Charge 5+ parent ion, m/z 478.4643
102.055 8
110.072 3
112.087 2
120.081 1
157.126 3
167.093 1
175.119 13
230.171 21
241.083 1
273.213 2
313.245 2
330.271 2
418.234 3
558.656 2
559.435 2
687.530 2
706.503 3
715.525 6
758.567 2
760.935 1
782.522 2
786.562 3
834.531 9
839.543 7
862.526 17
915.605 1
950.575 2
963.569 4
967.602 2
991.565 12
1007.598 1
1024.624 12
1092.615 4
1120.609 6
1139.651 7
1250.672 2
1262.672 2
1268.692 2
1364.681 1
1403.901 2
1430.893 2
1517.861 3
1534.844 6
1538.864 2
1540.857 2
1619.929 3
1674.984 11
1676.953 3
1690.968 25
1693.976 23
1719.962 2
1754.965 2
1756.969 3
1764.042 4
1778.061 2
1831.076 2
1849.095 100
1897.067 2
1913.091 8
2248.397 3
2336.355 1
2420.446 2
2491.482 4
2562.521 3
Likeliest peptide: [TMT6plex]-MGSK[TMT6plex]EEEN[Deamidated]GQGHLK[TMT6plex]R (confidence 0.99)
PTMs: a TMT 6/10/11-plex tag on the N-terminus, a TMT 6/10/11-plex tag on K4, deamidation on N8 and a TMT 6/10/11-plex tag on K14; Molecular formula: C92[13C]12H173N26[15N]3O32S; Share of listed intensity explained: 35%; Cleavages seen: 10 of 14; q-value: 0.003; Observed mass: 2387.285 Da
Peak assignments: 175.119 = y1; 782.522 = y4; 839.543 = y5; 967.602 = y6; 1024.624 = y7; 1139.651 = y8; 1268.692 = y9; 418.234 = b2; 862.526 = b4; 991.565 = b5; 1120.609 = b6; 1364.681 = b8; 950.575 = y6-NH3; 1007.598 = y7-NH3; 1250.672 = y9-H2O; 834.531 = a4; 963.569 = a5; 1092.615 = a6; 102.055 = immonium E; 110.072 = immonium H; 112.087 = immonium R-NH3; 230.171 = cleaved tag

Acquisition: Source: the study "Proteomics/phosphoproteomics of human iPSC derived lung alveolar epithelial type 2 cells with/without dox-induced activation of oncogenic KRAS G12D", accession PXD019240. The specimen is from Homo sapiens. Sample details: strain: iPSC line with NKX2-1 GFP and SFTPC tdTomato reporters; material: iPSC-derived alveolar epithelial type 2 cells; genotype: doxycycline-inducible KRAS G12D in AAVS1; extract: whole proteome; tmt mix: doxycycline vs vehicle. Cleaved with trypsin. Recorded on Q Exactive HF-X. Fragments with a clear isotope pattern were recalculated as singly charged ions.